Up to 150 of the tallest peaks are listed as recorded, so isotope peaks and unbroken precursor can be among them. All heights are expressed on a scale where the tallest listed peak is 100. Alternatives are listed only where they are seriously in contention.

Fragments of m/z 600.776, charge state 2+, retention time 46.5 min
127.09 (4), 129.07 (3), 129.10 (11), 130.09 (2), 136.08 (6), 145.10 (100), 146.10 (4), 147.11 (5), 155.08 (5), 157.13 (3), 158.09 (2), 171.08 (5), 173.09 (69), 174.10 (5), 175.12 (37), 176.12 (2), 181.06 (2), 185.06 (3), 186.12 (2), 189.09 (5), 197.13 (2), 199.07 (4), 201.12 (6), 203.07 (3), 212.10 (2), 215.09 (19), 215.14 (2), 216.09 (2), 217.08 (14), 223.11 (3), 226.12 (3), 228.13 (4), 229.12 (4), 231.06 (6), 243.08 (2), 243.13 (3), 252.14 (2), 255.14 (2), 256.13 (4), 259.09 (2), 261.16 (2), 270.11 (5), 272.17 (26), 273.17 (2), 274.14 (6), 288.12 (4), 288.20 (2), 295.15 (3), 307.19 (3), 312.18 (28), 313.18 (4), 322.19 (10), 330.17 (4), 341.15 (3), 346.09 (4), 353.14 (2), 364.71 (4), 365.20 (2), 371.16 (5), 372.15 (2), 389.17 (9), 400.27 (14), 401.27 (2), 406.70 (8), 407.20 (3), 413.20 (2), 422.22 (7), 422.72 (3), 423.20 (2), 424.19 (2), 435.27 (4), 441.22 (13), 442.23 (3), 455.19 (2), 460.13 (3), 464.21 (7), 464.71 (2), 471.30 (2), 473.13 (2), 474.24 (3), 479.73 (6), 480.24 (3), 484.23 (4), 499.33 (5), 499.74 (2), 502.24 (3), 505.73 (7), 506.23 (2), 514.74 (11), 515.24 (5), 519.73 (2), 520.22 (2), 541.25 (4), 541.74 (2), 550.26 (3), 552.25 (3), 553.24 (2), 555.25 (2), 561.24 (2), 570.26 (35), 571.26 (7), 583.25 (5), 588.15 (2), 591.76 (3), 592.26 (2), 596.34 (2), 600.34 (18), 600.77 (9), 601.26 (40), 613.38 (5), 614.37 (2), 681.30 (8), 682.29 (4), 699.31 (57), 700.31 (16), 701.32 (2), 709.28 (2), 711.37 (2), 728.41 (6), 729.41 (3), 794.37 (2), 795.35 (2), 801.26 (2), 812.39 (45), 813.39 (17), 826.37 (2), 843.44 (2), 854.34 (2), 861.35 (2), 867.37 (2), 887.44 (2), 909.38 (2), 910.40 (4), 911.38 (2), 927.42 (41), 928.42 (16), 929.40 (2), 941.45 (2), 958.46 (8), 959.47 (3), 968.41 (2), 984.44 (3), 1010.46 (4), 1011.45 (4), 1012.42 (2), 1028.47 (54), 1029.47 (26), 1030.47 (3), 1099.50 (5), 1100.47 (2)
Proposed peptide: TATDLEEEHR
Certainty: secure, 99%
Modifications: none; Calculated mass: 1199.5418 Da; Bonds covered: 9 of 9; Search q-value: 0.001; Measured neutral mass: 1199.537 Da; Cleavage: one end was not made by the enzyme; Residues the ladder does not order: none
Fragment ions: 145.10 a2, 173.09 b2, 699.31 y5, 1028.47 y8, 812.39 y6, 927.42 y7, 175.12 y1, 570.26 y4, 312.18 y2, 1029.47 y8 isotope, 813.39 y6 isotope, 928.42 y7 isotope, 700.31 y5 isotope, 217.08 internal TD, 441.22 y3, 514.74 y8^2+, 389.17 b4, 681.30 y5-18, 406.70 y6^2+, 571.26 y4 isotope, 464.21 y7^2+, 505.73 y8-18^2+, 274.14 b3, 201.12 internal DL-28, 371.16 b4-18, 155.08 b2-18, 515.24 y8^2+ isotope, 189.09 internal TD-28, 1099.50 y9, 174.10 b2 isotope, 270.11 internal ATD-18, 1011.45 y8-18 isotope, 146.10 a2 isotope, 288.12 internal ATD, 541.25 y9-18^2+, 1010.46 y8-18, 229.12 internal DL, 256.13 b3-18, 199.07 internal TD-18, 330.17 internal TDL, 313.18 y2 isotope, 552.25 y4-18, 407.20 y6^2+ isotope, 1030.47 y8 2nd isotope, 295.15 y2-17, 243.13 internal LE, 341.15 y5-18^2+, 550.26 y9^2+, 442.23 y3 isotope, 215.14 internal LE-28, 158.09 y1-17, 553.24 y4-17, 506.23 y8-18^2+ isotope, 176.12 y1 isotope, 424.19 y3-17, 259.09 internal EE, 541.74 y9-17^2+

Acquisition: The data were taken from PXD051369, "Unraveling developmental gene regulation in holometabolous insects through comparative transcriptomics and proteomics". The sample derives from Bombyx mori. Enzyme used for proteolysis: trypsin. Instrument: Orbitrap Exploris 480 (fragmentation by HCD).